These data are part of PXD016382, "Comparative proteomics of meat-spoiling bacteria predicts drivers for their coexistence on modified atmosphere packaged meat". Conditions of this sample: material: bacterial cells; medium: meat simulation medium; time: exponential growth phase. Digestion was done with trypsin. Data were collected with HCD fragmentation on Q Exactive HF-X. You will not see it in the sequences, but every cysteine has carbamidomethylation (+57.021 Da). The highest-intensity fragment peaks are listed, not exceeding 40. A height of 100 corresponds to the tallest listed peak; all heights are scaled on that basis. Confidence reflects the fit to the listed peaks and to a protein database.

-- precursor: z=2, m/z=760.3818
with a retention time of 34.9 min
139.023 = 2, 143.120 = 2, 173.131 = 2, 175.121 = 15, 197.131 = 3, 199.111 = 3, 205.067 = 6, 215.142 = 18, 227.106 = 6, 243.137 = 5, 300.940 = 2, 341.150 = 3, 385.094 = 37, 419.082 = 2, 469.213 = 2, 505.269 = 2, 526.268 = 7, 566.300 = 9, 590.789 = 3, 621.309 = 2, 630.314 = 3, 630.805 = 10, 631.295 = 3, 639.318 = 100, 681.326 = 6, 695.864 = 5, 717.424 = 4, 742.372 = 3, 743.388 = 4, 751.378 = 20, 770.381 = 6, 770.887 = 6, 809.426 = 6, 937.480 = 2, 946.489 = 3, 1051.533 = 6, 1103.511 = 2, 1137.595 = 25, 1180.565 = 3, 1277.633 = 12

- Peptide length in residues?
  Number of residues: 12.

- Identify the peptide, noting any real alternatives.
  ELPENQKDYLDR (firm)

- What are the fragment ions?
  175.121 = y1, 199.111 = int. PE-CO, 215.142 = a2, 227.106 = int. PE, 243.137 = b2, 341.150 = int. PEN, 469.213 = int. PENQ, 526.268 = y8²⁺, 566.300 = y4, 590.789 = y9²⁺, 630.314 = y10-H2O²⁺, 630.805 = y10-NH3²⁺, 639.318 = y10²⁺, 681.326 = y5, 695.864 = y11²⁺, 751.378 = prec-H2O²⁺, 809.426 = y6, 937.480 = y7, 1051.533 = y8, 1180.565 = y9, 1277.633 = y10

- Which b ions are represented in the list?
  b2.

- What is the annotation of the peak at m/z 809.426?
  The ion observed at m/z 809.426 is y6. It represents the last 6 residues (KDYLDR), charge 1+.

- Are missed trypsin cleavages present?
  Total missed: 1 (after K7).